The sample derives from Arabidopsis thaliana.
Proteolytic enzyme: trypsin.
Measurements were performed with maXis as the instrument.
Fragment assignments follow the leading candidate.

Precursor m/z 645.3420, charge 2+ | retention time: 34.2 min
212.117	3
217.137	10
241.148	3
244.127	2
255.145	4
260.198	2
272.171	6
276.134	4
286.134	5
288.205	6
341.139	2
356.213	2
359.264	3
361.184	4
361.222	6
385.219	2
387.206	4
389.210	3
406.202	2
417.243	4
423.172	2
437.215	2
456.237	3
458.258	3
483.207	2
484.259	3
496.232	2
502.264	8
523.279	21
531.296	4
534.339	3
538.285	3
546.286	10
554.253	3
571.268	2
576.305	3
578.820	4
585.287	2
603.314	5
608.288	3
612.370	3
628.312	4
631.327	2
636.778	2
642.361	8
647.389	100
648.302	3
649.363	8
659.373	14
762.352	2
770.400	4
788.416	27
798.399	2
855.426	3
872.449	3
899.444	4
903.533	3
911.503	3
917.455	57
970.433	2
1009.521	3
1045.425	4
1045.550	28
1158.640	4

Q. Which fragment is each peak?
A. 217.137 a2 | 288.205 y2 | 417.243 y3 | 437.215 b7 2+ | 484.259 b4-H2O | 502.264 b4 | 523.279 y8 2+ | 546.286 y4 | 659.373 y5 | 770.400 y6-H2O | 788.416 y6 | 855.426 b7-H2O | 899.444 y7-H2O | 917.455 y7 | 1045.550 y8 | 1158.640 y9

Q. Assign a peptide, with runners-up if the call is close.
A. MLKEEIEELR
Est. probability: 99%
Not ruled out: none found

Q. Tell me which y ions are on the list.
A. y2, y3, y4, y5, y6, y7, y8 and y9.

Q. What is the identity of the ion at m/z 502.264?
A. At m/z 502.264: b4, corresponding to the first 4 residues (MLKE), charge 1+.